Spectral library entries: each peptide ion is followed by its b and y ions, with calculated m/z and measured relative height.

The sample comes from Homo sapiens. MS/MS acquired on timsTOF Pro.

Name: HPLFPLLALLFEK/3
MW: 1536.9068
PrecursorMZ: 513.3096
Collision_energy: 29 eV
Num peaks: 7
495.271 77 b4
536.308 100 y4
558.352 79 b10 2+
649.392 94 y5
705.408 48 b6
720.429 86 y6
833.513 20 y7

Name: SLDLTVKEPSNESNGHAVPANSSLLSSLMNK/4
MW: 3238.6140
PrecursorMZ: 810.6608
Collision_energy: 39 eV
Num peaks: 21
316.150 76 b3
392.196 70 y3
429.234 59 b4
505.280 39 y4
530.282 52 b5
592.312 53 y5
629.350 59 b6
679.344 55 y6
681.358 29 y13 2+
757.445 56 b7
792.428 53 y7
854.910 72 b16 2+
886.488 7 b8
890.429 78 b17 2+
905.512 66 y8
939.963 95 b18 2+
1024.008 62 b20 2+
1168.062 100 b23 2+
1193.620 40 y11
1224.604 55 b24 2+
1400.690 7 b13

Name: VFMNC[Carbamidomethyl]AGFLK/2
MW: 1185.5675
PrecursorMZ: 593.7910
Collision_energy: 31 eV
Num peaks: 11
247.144 63 b2
260.197 29 y2
407.265 54 y3
464.287 31 y4
535.324 9 y5
695.354 53 y6
780.317 36 b7
809.397 45 y7
940.438 100 y8
1040.469 20 b9
1087.506 29 y9

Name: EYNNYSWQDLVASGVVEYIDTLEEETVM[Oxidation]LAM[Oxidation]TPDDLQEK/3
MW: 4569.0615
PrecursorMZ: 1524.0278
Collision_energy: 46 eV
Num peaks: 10
276.155 100 y2
684.262 58 b5
712.326 27 y12 2+
844.405 39 y7
941.426 78 y16 2+
945.452 45 y8
1092.488 80 y9
1163.525 11 y10
1276.609 52 y11
1313.543 69 b10

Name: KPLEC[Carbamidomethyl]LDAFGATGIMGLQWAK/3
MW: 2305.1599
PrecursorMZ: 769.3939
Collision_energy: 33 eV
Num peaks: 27
218.150 100 y2
404.229 46 y3
468.282 46 b4
473.763 87 y8 2+
502.273 49 y9 2+
532.288 58 y4
552.797 66 y10 2+
566.279 75 b10 2+
588.316 63 y11 2+
645.372 64 y5
652.321 70 b12 2+
680.832 73 b13 2+
702.393 61 y6
737.374 70 b14 2+
802.894 65 b15 2+
833.434 55 y7
856.423 28 b7
927.460 71 b8
946.518 29 y8
951.976 14 b18 2+
984.471 51 y18 2+
1003.539 24 y9
1074.529 97 b9
1104.587 64 y10
1131.550 40 b10
1232.646 44 y12
1360.657 35 b13

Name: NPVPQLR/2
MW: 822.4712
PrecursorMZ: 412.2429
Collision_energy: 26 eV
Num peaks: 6
288.203 33 y2
311.171 30 b3
416.262 26 y3
513.314 100 y4
612.383 38 y5
709.436 19 y6

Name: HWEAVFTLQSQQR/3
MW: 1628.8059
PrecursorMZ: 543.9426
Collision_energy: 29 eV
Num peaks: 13
312.150 38 b5 2+
324.146 56 b2
453.188 5 b3
518.268 89 y4
524.225 100 b4
623.294 30 b5
646.327 37 y5
746.881 46 y12 2+
759.411 31 y6
770.362 27 b6
860.458 5 y7
871.410 28 b7
1007.527 24 y8

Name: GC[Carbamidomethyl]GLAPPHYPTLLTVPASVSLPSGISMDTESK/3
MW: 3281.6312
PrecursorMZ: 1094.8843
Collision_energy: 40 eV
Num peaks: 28
363.187 35 y3
459.202 11 b5
484.224 44 y9 2+
689.353 42 b13 2+
710.303 14 y6
739.877 38 b14 2+
789.411 70 b15 2+
797.335 35 y7
853.419 100 y17 2+
873.456 35 b17 2+
902.953 26 y18 2+
910.419 5 y8
916.972 32 b18 2+
953.430 20 b9
966.506 70 b19 2+
967.440 29 y9
1010.019 27 y20 2+
1010.022 56 b20 2+
1066.561 40 y21 2+
1066.564 45 b21 2+
1115.090 39 b22 2+
1151.525 50 y11
1151.530 71 b11
1165.612 30 y23 2+
1264.614 44 b12
1352.695 35 b27 2+
1478.746 20 b14
1577.814 10 b15

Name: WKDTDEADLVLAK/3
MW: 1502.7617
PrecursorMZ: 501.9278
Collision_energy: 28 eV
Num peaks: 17
218.150 100 y2
315.182 38 b2
331.234 42 y3
430.208 15 b3
430.302 92 y4
481.199 81 b8 2+
531.256 39 b4
543.386 99 y5
587.275 24 b10 2+
646.283 75 b5
658.413 81 y6
659.348 38 y12 2+
729.451 35 y7
775.326 72 b6
846.363 18 b7
858.493 39 y8
961.390 95 b8

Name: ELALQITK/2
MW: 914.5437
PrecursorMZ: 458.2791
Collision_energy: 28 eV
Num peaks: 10
243.134 34 b2
248.160 30 y2
314.171 16 b3
361.245 82 y3
427.255 35 b4
489.303 79 y4
555.314 37 b5
602.387 100 y5
673.424 55 y6
786.508 23 y7